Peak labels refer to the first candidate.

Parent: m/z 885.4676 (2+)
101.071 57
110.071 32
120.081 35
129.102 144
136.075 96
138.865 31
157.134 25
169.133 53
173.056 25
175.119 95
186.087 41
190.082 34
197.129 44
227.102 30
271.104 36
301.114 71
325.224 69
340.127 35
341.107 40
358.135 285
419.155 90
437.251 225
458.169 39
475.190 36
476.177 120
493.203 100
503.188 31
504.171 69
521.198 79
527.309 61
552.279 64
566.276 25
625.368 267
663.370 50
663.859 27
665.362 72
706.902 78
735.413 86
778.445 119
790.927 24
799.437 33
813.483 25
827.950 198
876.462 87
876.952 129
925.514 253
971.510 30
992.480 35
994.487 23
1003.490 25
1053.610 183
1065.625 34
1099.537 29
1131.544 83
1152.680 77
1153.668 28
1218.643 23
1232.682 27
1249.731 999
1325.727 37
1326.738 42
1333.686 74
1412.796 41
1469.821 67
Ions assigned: y(1) at 175.119 | y(3) at 437.251 | y(4) at 552.279 | y(5) at 665.362 | y(6) at 778.445 | y(7) at 925.514 | y(8) at 1053.610 | y(8) 2+ at 527.309 | y(9) at 1152.680 | y(10) at 1249.731 | y(10) 2+ at 625.368 | y(11) at 1412.796 | y(11) 2+ at 706.902 | y(12) at 1469.821 | y(12) 2+ at 735.413 | y(13) 2+ at 799.437 | y(14) 2+ at 827.950 | b(2) at 173.056 | b(3) at 301.114 | b(4) at 358.135 | b(5) at 521.198 | b(9) at 992.480 | b(11) at 1218.643 | b(12) at 1333.686 | y(13)-NH3 2+ at 790.927 | b(4)-H2O at 340.127 | b(4)-NH3 at 341.107 | b(5)-H2O at 503.188 | b(5)-NH3 at 504.171 | a(5) at 493.203 | p-H2O 2+ at 876.462 | p-NH3 2+ at 876.952 | int PV-CO at 169.133 | int GQ at 186.087 | int PV at 197.129 | int PVK at 325.224 | immonium Q at 101.071 | immonium F at 120.081 | immonium Y at 136.075
Leading candidate: DGQGYPVKFLIDYVR
Confidence: 99%
Calculated mass: 1768.9148 Da | Mass error: +3.3 ppm | Matched intensity: 80% | Protein: Glucan endo-1,3-beta-D-glucosidase (Amuc_0724, B2UQ26) | Residues: 252-266

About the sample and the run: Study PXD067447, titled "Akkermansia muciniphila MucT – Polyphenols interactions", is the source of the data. Sample organism: Akkermansia muciniphila ATCC BAA-835. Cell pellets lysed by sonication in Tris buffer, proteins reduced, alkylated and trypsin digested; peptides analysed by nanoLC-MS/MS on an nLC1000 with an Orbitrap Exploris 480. Experimental condition: strain: MucT (ATCC BAA-835); material: cells; medium: basal medium; treatment: vehicle control; time: 21 h. The digest was prepared with trypsin. Peptides were fragmented with HCD and the spectra were recorded on Orbitrap Exploris 480.